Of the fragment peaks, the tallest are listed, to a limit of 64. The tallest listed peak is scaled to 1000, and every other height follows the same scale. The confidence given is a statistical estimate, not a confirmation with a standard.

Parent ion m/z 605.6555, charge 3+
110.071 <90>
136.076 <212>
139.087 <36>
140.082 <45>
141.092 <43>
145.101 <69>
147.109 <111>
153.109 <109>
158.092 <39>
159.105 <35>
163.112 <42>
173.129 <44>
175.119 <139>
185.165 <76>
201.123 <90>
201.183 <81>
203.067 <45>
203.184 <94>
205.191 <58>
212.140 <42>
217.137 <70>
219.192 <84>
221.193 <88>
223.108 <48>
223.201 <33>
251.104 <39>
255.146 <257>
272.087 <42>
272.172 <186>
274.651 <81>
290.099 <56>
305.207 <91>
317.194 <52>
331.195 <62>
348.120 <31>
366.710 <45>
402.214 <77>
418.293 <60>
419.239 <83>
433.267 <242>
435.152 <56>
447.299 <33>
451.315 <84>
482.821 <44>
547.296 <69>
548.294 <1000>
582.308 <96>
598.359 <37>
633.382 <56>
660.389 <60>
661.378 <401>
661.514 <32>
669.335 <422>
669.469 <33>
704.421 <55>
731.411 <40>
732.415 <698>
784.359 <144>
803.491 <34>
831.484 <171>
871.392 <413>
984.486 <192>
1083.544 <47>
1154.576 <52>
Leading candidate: (itraq8)-QDIAVISDSYFPR [almost certain, 99%]
Modified residues: an iTRAQ 8-plex tag on the N-terminus
Formula: C75[13C]7H127N20[15N]O25
Share of listed intensity explained: 72%
Bonds covered: 12 of 12
Stretches of unproven order: none
Peak labels: [(136.076, "imm Y"), (158.092, "y1-NH3"), (173.129, "int. IS-CO"), (175.119, "y1"), (201.123, "int. IS"), (203.067, "int. SD"), (223.108, "int. SY-CO"), (251.104, "int. SY"), (255.146, "y2-NH3"), (272.087, "int. SDS-H2O"), (272.172, "y2"), (290.099, "int. SDS"), (402.214, "y3-NH3"), (419.239, "y3"), (433.267, "b1"), (548.294, "b2"), (582.308, "y4"), (633.382, "a3"), (661.378, "b3"), (669.335, "y5"), (704.421, "a4"), (732.415, "b4"), (784.359, "y6"), (803.491, "a5"), (831.484, "b5"), (871.392, "y7"), (984.486, "y8"), (1083.544, "y9"), (1154.576, "y10")]

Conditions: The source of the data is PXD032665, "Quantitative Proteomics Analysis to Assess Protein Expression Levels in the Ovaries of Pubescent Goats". Sampled organism(s): Capra hircus. Sample details: strain: Anhui white goat; material: ovary; itraq mix: prepubertal and pubertal ovaries. The peptides result from digestion with trypsin. Data acquired on Q Exactive HF.